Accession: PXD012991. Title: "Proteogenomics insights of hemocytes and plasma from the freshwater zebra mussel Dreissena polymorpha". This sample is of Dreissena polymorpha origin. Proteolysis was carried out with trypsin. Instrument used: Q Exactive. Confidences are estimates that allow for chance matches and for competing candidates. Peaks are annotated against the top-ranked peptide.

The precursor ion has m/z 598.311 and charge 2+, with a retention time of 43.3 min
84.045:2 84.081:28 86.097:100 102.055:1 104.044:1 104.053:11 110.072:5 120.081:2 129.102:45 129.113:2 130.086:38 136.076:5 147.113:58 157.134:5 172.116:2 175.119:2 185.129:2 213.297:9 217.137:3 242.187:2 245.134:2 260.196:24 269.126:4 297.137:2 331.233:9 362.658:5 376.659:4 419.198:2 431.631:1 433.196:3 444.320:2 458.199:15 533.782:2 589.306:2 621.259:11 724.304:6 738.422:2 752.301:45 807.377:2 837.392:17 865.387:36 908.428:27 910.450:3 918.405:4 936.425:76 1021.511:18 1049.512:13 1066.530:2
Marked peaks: 147.11 y1 +K | 260.20 y2 +I | 331.23 y3 +A | 444.32 y4 +L | 738.42 y6 +YM | 458.20 b4 | 621.26 b5 +Y | 752.30 b6 +M | 376.66 b6^2 | 865.39 b7 +L | 433.20 b7^2 | 936.43 b8 +A | 1049.51 b9 +I | 129.10 y1-H2O | 130.09 y1-NH3 | 242.19 y2-H2O | 269.13 b2-NH3 | 918.41 b8-H2O | 102.06 a1 | 724.30 a6 | 837.39 a7 | 908.43 a8 | 1021.51 a9 | 589.31 precursor-H2O^2 | 157.13 LA-CO internal | 185.13 LA internal | 217.14 ML-CO internal | 245.13 ML internal | 84.05 Imm-E-H2O | 84.08 Imm-K-NH3 | 86.10 Imm-L/I | 104.05 Imm-M | 129.11 Imm-R | 136.08 Imm-Y
Matches: {"ERGDYMLAIK": 0.99}
Modified residues: none
Molecular formula: C52H86N14O16S
Species: Dreissena polymorpha
Stretches of unproven order: E1-D4